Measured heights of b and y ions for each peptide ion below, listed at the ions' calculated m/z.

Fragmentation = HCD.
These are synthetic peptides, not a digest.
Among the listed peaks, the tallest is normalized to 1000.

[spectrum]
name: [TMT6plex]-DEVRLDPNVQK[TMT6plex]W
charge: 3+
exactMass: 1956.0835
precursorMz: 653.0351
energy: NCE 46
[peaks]
205.0972 <20> [y1]
345.1971 <420> [b1]
365.2083 <510> [b4++]
421.7503 <60> [b5++]
474.2397 <870> [b2]
479.2638 <1000> [b6++]
527.7902 <20> [b7++]
562.3550 <290> [y2]
573.3082 <360> [b3]
584.8116 <120> [b8++]
634.3458 <30> [b9++]
690.4136 <150> [y3]
698.3751 <20> [b10++]
729.4092 <100> [b4]
789.4821 <60> [y4]
806.9540 <10> [y11++]
842.4933 <30> [b5]
903.5250 <40> [y5]
957.5203 <210> [b6]
1000.5778 <150> [y6]
1168.6160 <30> [b8]
1395.7429 <10> [b10]

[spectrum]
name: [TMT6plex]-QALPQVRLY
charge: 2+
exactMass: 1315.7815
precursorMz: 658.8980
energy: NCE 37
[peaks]
182.0812 <30> [y1]
295.1652 <50> [y2]
358.2288 <350> [b1]
429.2659 <500> [b2]
451.2664 <50> [y3]
511.8191 <400> [b7++]
542.3500 <1000> [b3]
550.3348 <40> [y4]
568.3611 <50> [b8++]
639.4027 <20> [b4]
678.3933 <20> [y5]
767.4613 <360> [b5]
775.4461 <590> [y6]
866.5297 <100> [b6]
888.5302 <200> [y7]
959.5673 <480> [y8]

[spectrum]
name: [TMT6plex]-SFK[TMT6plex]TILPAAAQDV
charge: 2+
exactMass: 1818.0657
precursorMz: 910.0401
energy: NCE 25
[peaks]
574.8758 <286> [b6++]
658.9208 <143> [b8++]
671.3359 <500> [y7]
694.4393 <357> [b9++]
729.9579 <357> [b10++]
784.4199 <71> [y8]
793.9872 <643> [b11++]
851.5006 <1000> [b12++]
1035.6603 <143> [b5]
1148.7444 <428> [b6]

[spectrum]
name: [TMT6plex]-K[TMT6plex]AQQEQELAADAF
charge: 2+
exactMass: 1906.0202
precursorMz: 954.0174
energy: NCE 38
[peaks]
166.0863 <40> [y1]
237.1234 <30> [y2]
586.3454 <450> [b6++]
587.4281 <80> [b1]
650.8667 <1000> [b7++]
658.4652 <40> [b2]
707.4088 <300> [b8++]
742.9273 <140> [b9++]
778.4459 <20> [b10++]
786.5238 <50> [b3]
835.9594 <80> [b11++]
914.5824 <40> [b4]
1043.6250 <60> [b5]
1171.6836 <30> [b6]
1300.7262 <30> [b7]

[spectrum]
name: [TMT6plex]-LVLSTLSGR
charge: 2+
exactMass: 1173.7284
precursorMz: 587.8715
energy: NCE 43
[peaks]
175.1190 <590> [y1]
232.1404 <120> [y2]
319.1725 <150> [y3]
343.2543 <1000> [b1]
432.2565 <90> [y4]
442.3227 <750> [b2]
533.3042 <100> [y5]
555.4067 <400> [b3]
620.3362 <230> [y6]
642.4388 <380> [b4]
733.4203 <270> [y7]
743.4865 <260> [b5]
832.4887 <350> [y8]
856.5705 <60> [b6]
943.6025 <30> [b7]

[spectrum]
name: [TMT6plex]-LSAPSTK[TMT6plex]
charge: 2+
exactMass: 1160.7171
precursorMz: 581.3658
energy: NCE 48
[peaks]
331.2077 <10> [y4++]
343.2543 <680> [b1]
376.2757 <390> [y1]
410.2423 <20> [y6++]
430.2863 <1000> [b2]
477.3234 <240> [y2]
501.3234 <380> [b3]
564.3555 <150> [y3]
598.3762 <30> [b4]
661.4082 <600> [y4]
685.4082 <40> [b5]
732.4453 <90> [y5]
786.4559 <20> [b6]
819.4774 <100> [y6]

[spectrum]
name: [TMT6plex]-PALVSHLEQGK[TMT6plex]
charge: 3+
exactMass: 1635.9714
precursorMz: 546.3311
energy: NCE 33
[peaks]
281.1815 <30> [y3++]
376.2757 <150> [y1]
398.2601 <110> [b2]
402.2448 <20> [y5++]
417.7554 <1000> [b6++]
433.2972 <720> [y2]
470.7743 <140> [y6++]
474.2974 <290> [b7++]
511.3441 <260> [b3]
514.2903 <40> [y7++]
538.8187 <360> [b8++]
561.3558 <690> [y3]
563.8245 <10> [y8++]
602.8480 <80> [b9++]
610.4125 <320> [b4]
631.3588 <20> [b10++]
690.3984 <800> [y4]
697.4446 <730> [b5]
803.4824 <250> [y5]
834.5035 <90> [b6]
940.5413 <10> [y6]
947.5876 <10> [b7]
1027.5734 <20> [y7]

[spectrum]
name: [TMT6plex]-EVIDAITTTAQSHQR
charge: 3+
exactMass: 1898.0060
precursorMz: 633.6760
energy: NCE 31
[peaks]
175.1190 <177> [y1]
303.1775 <137> [y2]
359.2128 <78> [b1]
363.6857 <39> [y6++]
414.2096 <98> [y7++]
440.2365 <118> [y3]
458.2812 <157> [b2]
464.7334 <78> [y8++]
515.2573 <118> [y9++]
527.2685 <294> [y4]
571.3653 <98> [b3]
655.3270 <333> [y5]
686.3922 <706> [b4]
726.3641 <333> [y6]
757.4293 <1000> [b5]
827.4119 <333> [y7]
870.5134 <255> [b6]
928.4595 <216> [y8]
971.5611 <59> [b7]
1029.5072 <274> [y9]

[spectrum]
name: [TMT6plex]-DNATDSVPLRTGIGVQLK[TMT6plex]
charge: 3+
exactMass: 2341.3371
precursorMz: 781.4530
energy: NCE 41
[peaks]
345.1971 <610> [b1]
376.2757 <770> [y1]
459.2401 <350> [b2]
489.3598 <390> [y2]
530.2772 <290> [b3]
617.4184 <300> [y3]
631.3249 <130> [b4]
649.8488 <70> [b10++]
705.9533 <200> [y11++]
716.4868 <70> [y4]
746.3518 <1000> [b5]
755.4875 <60> [y12++]
773.5082 <340> [y5]
799.0035 <520> [y13++]
813.9361 <50> [b14++]
833.3839 <530> [b6]
856.5170 <60> [y14++]
863.4703 <50> [b15++]
907.0409 <40> [y15++]
927.4996 <90> [b16++]
932.4523 <380> [b7]
942.5594 <50> [y16++]
943.6138 <150> [y7]
999.5809 <110> [y17++]
1044.6615 <120> [y8]
1410.8994 <70> [y11]

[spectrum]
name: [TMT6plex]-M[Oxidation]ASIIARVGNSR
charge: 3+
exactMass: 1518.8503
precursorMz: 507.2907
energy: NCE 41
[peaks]
175.1190 <621> [y1]
262.1510 <52> [y2]
344.6961 <34> [y6++]
376.1939 <34> [y3]
377.2056 <34> [b1]
380.2146 <52> [y7++]
433.2154 <483> [y4]
436.7567 <52> [y8++]
493.2987 <293> [y9++]
532.2838 <569> [y5]
535.2748 <190> [b3]
536.8147 <190> [y10++]
572.3333 <1000> [y11++]
572.8391 <414> [b9++]
648.3588 <190> [b4]
759.4220 <34> [y7]
761.4429 <34> [b5]

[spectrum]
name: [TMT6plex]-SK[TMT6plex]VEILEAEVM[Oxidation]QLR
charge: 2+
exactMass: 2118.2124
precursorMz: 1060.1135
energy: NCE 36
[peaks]
175.1190 <520> [y1]
288.2030 <80> [y2]
317.2022 <120> [b1]
416.2616 <170> [y3]
629.3946 <280> [b7++]
662.3654 <110> [y5]
664.9131 <270> [b8++]
674.4601 <440> [b2]
729.4344 <1000> [b9++]
773.5286 <290> [b3]
778.9686 <350> [b10++]
791.4080 <30> [y6]
852.4863 <60> [b11++]
862.4451 <110> [y7]
902.0160 <30> [y13++]
902.5712 <610> [b4]
916.5156 <60> [b12++]
991.4877 <30> [y8]
1015.6552 <400> [b5]
1104.5718 <50> [y9]
1128.7393 <300> [b6]
1217.6559 <50> [y10]
1257.7819 <500> [b7]
1328.8190 <220> [b8]
1346.6985 <60> [y11]
1457.8616 <360> [b9]
1556.9299 <130> [b10]

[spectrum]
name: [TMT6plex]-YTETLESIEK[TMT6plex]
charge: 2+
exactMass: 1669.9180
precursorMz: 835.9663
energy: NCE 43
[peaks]
376.2757 <1000> [y1]
393.2336 <900> [b1]
494.2812 <470> [b2]
505.3183 <580> [y2]
618.4024 <210> [y3]
623.3238 <860> [b3]
705.4344 <430> [y4]
724.3715 <750> [b4]
834.4770 <240> [y5]
837.4556 <330> [b5]
947.5611 <120> [y6]
966.4982 <450> [b6]
1048.6088 <70> [y7]
1053.5302 <250> [b7]
1166.6143 <30> [b8]
1177.6514 <40> [y8]
1278.6990 <60> [y9]
1295.6569 <40> [b9]